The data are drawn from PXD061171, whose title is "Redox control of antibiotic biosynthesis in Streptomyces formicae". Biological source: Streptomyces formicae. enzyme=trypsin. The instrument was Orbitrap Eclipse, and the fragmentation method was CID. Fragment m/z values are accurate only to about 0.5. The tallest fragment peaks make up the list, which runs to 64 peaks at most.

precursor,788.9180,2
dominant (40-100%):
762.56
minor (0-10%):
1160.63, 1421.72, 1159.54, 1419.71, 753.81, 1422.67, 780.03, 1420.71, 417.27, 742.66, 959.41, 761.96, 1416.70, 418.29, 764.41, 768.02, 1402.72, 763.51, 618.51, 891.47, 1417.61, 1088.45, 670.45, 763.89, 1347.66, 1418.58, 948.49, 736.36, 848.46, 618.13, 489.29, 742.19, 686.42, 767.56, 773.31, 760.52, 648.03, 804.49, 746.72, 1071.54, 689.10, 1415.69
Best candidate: [+304.2071]-LAEWSGPDLER, probability 0.99
Molecular formula: C64[13C]7H110N16[15N]2O22 | Calculated monoisotopic mass: 1575.8218 Da | Error: -0.2 ppm | Explained intensity: 20% | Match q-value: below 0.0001 | Taxon: Streptomyces formicae | Precursor neutral mass: 1575.821 Da
Peak identities: y3 417.27, b1 418.29, b2 489.29, b3 618.51, p-H2O^2 780.03, b4 804.49, b5 891.47, b6 948.49, y8 959.41, y9 1088.45, y10 1159.54, b8 1160.63, b10 1402.72